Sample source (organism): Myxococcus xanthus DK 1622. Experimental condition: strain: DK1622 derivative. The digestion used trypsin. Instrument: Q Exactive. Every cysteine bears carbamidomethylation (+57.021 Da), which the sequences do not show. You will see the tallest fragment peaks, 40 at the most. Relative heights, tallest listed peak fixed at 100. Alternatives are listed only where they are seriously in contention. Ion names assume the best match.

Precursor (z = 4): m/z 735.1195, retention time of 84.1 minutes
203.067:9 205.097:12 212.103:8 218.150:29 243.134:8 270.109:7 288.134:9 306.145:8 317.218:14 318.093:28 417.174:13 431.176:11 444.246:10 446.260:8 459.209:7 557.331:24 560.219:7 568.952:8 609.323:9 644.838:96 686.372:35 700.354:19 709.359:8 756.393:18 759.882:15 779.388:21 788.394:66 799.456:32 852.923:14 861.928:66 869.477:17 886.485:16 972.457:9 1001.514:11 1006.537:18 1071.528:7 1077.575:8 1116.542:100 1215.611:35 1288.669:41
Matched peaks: {"218.150": "y(2) +AK", "317.218": "y(3) +V", "446.260": "y(4) +E", "609.323": "y(5) +Y", "756.393": "y(6) +F", "869.477": "y(7) +L", "1006.537": "y(8) +H", "1077.575": "y(9) +A", "1288.669": "y(11) +PN", "644.838": "y(11)++", "709.359": "y(12)++ +E", "759.882": "y(13)++ +T", "788.394": "y(14)++ +G", "861.928": "y(15)++ +F", "444.246": "b(4)", "557.331": "b(5) +I", "686.372": "b(6) +E", "799.456": "b(7) +L", "886.485": "b(8) +S", "1001.514": "b(9) +D", "1116.542": "b(10) +D", "1215.611": "b(11) +V", "700.354": "y(12)-H2O++", "779.388": "y(14)-H2O++", "852.923": "y(15)-H2O++", "203.067": "int. SD", "205.097": "int. FG", "212.103": "int. PN", "243.134": "int. EI", "288.134": "int. FGT-H2O", "306.145": "int. FGT", "318.093": "int. SDD", "431.176": "int. LSDD", "459.209": "int. SEIE"}
ID: KVSEIELSDDVFGTEPNAHLFYEVAK, high
Chemical formula: C133H201N31O44
Monoisotopic mass: 2936.4444 Da
Matched intensity: 94%
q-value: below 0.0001
Protein match: Large ribosomal subunit protein uL4 (rplD, Q1D774)
Taxon: Myxococcus xanthus
Stretches of unproven order: K1-E4, P16-N17, A25-K26